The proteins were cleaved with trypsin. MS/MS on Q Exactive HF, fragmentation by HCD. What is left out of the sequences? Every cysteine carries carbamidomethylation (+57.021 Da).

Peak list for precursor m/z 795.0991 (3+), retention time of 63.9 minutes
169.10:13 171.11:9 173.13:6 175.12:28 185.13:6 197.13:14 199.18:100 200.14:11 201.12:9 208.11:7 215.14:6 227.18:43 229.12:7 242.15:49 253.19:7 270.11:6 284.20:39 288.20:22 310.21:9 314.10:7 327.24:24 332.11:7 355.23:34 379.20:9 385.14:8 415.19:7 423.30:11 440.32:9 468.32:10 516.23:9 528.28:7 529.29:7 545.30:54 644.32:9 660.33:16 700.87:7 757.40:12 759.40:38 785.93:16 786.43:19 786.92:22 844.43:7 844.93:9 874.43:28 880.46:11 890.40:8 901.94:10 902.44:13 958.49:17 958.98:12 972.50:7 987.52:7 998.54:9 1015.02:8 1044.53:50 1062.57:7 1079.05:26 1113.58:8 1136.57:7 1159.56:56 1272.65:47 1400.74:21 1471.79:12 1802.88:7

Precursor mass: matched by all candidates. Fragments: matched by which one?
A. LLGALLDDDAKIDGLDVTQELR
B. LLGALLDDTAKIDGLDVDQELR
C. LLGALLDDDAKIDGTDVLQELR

Answer: B
The number of matched b and y ions is 14 for A, 24 for B and 14 for C.

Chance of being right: 0.99
Peak annotations: 171.11 [int. LG] | 175.12 [y1] | 185.13 [int. AL] | 199.18 [a2] | 200.14 [int. AK] | 201.12 [int. LD-CO] | 227.18 [b2] | 229.12 [int. LD] | 242.15 [int. LGA] | 284.20 [b3] | 288.20 [y2] | 314.10 [int. DDT-H2O] | 327.24 [a4] | 332.11 [int. DDT] | 355.23 [b4] | 440.32 [a5] | 468.32 [b5] | 528.28 [y4-NH3] | 545.30 [y4] | 660.33 [y5] | 700.87 [y12++] | 757.40 [y21+++] | 759.40 [y6] | 786.92 [y14++] | 844.43 [y15++] | 844.93 [y15++ M+1] | 874.43 [y7] | 901.94 [y16++] | 902.44 [y16++ M+1] | 958.49 [y17++] | 987.52 [y8] | 1015.02 [y18++] | 1044.53 [y9] | 1079.05 [y20++] | 1159.56 [y10] | 1272.65 [y11] | 1400.74 [y12] | 1471.79 [y13] | 1802.88 [y16]